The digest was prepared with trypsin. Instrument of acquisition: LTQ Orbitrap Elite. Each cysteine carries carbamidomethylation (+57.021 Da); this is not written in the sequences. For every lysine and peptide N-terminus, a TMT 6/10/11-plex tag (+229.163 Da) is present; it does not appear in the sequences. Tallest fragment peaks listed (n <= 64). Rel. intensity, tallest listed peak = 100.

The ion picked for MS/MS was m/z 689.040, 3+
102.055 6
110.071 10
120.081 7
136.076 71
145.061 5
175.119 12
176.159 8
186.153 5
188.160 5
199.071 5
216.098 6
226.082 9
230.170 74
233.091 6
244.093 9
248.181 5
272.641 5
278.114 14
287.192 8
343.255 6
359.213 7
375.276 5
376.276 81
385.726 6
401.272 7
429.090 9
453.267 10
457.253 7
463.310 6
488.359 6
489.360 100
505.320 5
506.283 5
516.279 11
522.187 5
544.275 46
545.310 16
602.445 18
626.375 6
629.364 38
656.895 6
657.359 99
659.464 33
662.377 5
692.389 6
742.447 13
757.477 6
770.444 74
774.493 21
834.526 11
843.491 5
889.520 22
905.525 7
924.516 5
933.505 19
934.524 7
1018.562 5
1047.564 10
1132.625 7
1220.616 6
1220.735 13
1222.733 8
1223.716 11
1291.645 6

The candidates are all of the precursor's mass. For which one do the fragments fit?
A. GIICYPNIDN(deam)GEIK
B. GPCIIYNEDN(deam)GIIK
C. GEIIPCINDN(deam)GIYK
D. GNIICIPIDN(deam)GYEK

GPCIIYNEDN(deam)GIIK, choice B.

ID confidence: near certain
Peaks accounted for:
mz,ion
102.055,immonium E
136.076,immonium Y
216.098,int. NE-28
226.082,int. NE-18
230.170,cleaved tag
244.093,int. NE
278.114,int. YN
287.192,b1
376.276,y1
489.360,y2
516.279,a3
522.187,int. YNED
544.275,b3
602.445,y3
629.364,a4
657.359,b4
659.464,y4
742.447,a5
770.444,b5
774.493,y5
889.520,y6
933.505,b6
1018.562,y7